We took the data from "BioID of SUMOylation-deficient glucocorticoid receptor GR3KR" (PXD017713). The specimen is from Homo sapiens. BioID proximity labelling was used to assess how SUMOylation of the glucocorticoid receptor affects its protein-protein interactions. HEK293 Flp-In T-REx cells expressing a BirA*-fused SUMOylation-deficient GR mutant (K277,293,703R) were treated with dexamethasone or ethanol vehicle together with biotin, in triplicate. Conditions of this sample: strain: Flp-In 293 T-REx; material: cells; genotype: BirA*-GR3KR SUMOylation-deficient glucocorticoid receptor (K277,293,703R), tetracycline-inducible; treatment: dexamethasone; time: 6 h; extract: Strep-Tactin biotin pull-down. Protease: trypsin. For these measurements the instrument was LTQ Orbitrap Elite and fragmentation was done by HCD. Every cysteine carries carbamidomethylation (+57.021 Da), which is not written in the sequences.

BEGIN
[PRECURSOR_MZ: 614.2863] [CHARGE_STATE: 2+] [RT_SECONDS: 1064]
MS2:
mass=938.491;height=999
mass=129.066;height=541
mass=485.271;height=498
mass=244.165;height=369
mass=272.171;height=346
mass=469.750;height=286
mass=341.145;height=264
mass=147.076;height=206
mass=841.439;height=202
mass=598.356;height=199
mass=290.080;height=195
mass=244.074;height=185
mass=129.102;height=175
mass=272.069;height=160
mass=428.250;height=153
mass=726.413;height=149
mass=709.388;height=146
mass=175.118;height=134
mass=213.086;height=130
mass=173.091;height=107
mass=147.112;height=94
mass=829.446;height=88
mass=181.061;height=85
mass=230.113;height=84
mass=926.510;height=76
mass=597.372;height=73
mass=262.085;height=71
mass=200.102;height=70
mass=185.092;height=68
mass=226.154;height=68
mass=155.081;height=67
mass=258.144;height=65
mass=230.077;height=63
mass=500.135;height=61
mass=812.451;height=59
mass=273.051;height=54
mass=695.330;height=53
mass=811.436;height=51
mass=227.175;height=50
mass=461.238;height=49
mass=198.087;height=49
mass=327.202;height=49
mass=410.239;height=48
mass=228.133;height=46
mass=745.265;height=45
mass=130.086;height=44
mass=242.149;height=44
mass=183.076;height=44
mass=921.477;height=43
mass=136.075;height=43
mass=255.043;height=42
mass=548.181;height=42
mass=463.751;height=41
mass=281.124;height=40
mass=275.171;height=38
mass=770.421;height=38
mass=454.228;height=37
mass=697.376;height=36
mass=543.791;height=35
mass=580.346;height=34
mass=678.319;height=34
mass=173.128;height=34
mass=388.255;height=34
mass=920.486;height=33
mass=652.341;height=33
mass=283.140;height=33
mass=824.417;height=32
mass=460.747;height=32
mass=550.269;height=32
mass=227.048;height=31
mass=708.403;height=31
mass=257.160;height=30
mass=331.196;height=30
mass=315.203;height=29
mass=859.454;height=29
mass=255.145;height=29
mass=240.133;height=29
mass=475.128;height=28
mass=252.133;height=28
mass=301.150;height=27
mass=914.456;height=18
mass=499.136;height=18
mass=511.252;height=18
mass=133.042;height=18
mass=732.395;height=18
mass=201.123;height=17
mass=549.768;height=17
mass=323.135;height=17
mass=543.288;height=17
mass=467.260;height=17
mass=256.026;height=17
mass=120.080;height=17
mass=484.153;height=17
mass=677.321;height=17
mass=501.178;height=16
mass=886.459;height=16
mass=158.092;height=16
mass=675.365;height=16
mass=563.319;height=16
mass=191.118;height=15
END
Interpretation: ECPDQLGPSPK
Confidence: 0.99
Mods: only the fixed ones; Formula: C51H82N14O19S; Monoisotopic mass: 1226.5601 Da; Precursor mass error: -1.7 ppm; Matched intensity: 56%; Measured neutral mass: 1226.558 Da
Labelled peaks: 938.49 (y9), 485.27 (y5), 244.17 (y2), 469.75 (y9++), 341.15 (internal PDQ), 841.44 (y8), 598.36 (y6), 290.08 (b2), 129.10 (y1-H2O), 272.07 (b2-H2O), 428.25 (y4), 726.41 (y7), 709.39 (y7-NH3), 213.09 (internal PD), 147.11 (y1), 262.09 (a2), 185.09 (internal PS), 226.15 (y2-H2O), 155.08 (internal GP), 461.24 (y9-NH3++), 410.24 (y4-H2O), 130.09 (y1-NH3), 242.15 (internal QL), 454.23 (internal PDQL), 580.35 (y6-H2O), 920.49 (y9-H2O), 824.42 (y8-NH3), 460.75 (y9-H2O++), 708.40 (y7-H2O), 331.20 (y3), 511.25 (internal PDQLG), 133.04 (imm. C(cam)), 549.77 (y10++), 467.26 (y5-H2O), 484.15 (b4-H2O), 501.18 (internal CPDQ)